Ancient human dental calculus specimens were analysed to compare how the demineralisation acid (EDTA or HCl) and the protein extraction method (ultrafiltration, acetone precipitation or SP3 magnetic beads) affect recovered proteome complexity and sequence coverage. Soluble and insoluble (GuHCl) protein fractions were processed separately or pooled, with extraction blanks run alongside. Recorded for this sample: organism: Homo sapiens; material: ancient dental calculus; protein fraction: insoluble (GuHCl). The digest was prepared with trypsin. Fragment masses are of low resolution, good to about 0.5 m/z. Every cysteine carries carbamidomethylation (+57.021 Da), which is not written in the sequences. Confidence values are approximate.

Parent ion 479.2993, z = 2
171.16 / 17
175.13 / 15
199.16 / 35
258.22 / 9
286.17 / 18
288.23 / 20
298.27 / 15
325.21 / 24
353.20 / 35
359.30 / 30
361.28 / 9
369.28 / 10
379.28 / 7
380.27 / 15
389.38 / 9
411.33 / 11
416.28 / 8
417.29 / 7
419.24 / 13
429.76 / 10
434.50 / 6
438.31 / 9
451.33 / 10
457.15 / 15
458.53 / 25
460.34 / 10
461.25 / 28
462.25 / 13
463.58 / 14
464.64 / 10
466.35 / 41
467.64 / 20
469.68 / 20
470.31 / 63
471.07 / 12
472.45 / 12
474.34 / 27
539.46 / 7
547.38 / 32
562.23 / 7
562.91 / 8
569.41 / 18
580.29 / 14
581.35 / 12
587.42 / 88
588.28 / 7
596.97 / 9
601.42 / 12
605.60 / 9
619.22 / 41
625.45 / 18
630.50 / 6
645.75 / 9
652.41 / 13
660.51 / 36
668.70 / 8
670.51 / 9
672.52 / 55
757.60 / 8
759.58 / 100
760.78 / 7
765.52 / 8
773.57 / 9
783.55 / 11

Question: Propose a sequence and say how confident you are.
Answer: VVVLQMLR - 0.99

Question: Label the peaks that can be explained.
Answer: 171.16 is a2, 175.13 is y1, 199.16 is b2, 288.23 is y2, 298.27 is b3, 380.27 is y6++, 411.33 is b4, 419.24 is y3, 470.31 is precursor-H2O++, 539.46 is b5, 547.38 is y4, 652.41 is b6-H2O, 660.51 is y5, 670.51 is b6, 759.58 is y6, 760.78 is y6 isotope, 765.52 is b7-H2O, 783.55 is b7

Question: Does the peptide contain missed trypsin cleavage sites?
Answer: None were missed.